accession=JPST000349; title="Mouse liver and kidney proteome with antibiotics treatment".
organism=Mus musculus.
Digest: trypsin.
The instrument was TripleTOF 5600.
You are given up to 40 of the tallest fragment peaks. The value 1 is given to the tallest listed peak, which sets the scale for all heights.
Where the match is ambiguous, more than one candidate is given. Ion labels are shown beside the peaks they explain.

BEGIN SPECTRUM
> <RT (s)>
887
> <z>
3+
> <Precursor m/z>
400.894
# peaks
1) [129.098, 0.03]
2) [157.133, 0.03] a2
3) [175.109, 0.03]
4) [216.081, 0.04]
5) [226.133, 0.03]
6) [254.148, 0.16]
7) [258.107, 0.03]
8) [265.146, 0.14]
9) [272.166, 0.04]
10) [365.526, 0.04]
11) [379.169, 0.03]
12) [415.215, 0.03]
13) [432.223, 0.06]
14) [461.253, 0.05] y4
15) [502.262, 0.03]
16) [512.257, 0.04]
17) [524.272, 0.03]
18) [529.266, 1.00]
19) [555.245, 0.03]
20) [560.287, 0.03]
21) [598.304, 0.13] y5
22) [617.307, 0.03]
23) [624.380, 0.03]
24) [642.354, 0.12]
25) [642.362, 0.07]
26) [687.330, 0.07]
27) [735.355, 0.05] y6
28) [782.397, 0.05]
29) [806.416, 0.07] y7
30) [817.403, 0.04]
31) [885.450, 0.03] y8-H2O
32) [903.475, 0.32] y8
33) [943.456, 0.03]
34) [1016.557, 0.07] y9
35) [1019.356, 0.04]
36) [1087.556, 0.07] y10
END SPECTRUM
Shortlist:
1. LALPAHHNATR | 0.99
Chemical formula: C52H85N19O14; Monoisotopic mass: 1199.6523 Da; Share of listed intensity explained: 26%; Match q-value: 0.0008; Species: Mus musculus; Precursor neutral mass: 1199.660 Da